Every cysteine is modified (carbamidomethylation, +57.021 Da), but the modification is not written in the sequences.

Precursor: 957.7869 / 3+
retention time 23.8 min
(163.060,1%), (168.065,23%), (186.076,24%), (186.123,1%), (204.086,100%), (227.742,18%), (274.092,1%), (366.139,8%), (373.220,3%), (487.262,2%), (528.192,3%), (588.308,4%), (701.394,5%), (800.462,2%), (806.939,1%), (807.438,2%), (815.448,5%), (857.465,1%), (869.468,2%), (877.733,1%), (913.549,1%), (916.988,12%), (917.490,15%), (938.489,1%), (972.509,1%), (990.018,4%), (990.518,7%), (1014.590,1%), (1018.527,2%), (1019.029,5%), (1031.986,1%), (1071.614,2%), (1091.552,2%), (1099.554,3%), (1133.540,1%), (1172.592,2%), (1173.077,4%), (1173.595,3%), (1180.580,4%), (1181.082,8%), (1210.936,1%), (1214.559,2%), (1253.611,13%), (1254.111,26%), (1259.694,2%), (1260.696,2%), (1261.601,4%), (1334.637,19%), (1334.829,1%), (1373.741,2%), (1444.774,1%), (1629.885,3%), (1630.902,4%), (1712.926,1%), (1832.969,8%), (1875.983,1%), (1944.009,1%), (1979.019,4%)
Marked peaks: y3 +PTR = 373.22, y4 +N = 487.26, y5 +T = 588.31, y6 +I = 701.39, y7 +V = 800.46, y8 +L = 913.55, y9 +T = 1014.59, y10 +G = 1071.61, y12 +ST = 1259.69, y13 +N = 1373.74, y14 +A = 1444.77, b2 +GK = 186.12, HexNAc-2H2O oxonium = 168.07, HexNAc-H2O oxonium = 186.08, HexNAc oxonium = 204.09, HexHexNAc oxonium = 366.14, Hex2HexNAc oxonium = 528.19, Y0^2+ = 815.45, Y1^2+ = 916.99, Y1+Fuc^2+ = 990.02, Y2^2+ = 1018.53, Y2+Fuc^2+ = 1091.55, Y3^2+ = 1099.55, Y4^2+ = 1180.58, Y5^2+ = 1261.60, Y0 = 1629.89, Y1 = 1832.97, Y1+Fuc = 1979.02, Y1^2+ 13C = 917.49, Y1+Fuc^2+ 13C = 990.52, Y2^2+ 13C = 1019.03, Y4^2+ 13C = 1181.08, y12 13C = 1260.70, Y0 13C = 1630.90
Sequence: GKAN(+1241.45)STGTLVITNPTR, 0.90
PTMs: an N-glycan of composition HexNAc3Hex3Fuc1 on N4 | Formula: C116H199N25O58 | Precursor mass error: -0.1 ppm | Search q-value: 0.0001 | Residues whose order the peaks leave open: G1-K2, S5-T6, P14-R16

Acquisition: For digestion, trypsin was used. Fragmented using HCD.